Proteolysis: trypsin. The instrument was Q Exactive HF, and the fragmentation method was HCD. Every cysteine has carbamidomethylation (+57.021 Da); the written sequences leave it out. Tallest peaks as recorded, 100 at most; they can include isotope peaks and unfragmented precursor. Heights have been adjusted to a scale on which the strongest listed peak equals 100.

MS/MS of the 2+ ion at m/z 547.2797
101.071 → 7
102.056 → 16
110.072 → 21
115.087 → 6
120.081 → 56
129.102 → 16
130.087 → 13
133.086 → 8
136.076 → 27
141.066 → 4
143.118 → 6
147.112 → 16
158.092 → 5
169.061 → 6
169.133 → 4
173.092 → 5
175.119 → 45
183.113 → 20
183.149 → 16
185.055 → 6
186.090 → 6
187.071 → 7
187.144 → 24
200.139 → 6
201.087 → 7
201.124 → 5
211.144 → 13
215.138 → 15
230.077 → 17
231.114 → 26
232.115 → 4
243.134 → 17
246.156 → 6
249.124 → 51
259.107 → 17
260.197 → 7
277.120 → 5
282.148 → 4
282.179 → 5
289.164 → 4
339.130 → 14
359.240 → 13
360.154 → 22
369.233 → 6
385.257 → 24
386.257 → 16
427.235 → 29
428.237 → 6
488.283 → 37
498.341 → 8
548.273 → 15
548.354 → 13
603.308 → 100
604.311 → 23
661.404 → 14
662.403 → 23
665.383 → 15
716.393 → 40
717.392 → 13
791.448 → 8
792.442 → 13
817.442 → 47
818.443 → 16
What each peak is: y1 +R = 175.12; y2 +A = 246.16; y3 +L = 359.24; y4 +E = 488.28; y5 +D = 603.31; y6 +I = 716.39; y7 +T = 817.44; b2 +EF = 277.12; y1-NH3 = 158.09; b2-H2O = 259.11; b3-H2O = 360.15; a1 = 102.06; a2 = 249.12; internal-TI-CO = 187.14; internal-TI = 215.14; internal-EL = 243.13; immonium F = 120.08; y5 13C = 604.31; y6 13C = 717.39; y7 13C = 818.44
Shortlist:
- EFTIDELAR (prob. 99%)
Modified residues: none
Chemical formula: C48H76N12O17
Monoisotopic mass: 1092.5451 Da
Intensity explained: 53%
Bond coverage: 7 of 8
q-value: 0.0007
Measured neutral mass: 1092.545 Da
Termini: one end was not made by the enzyme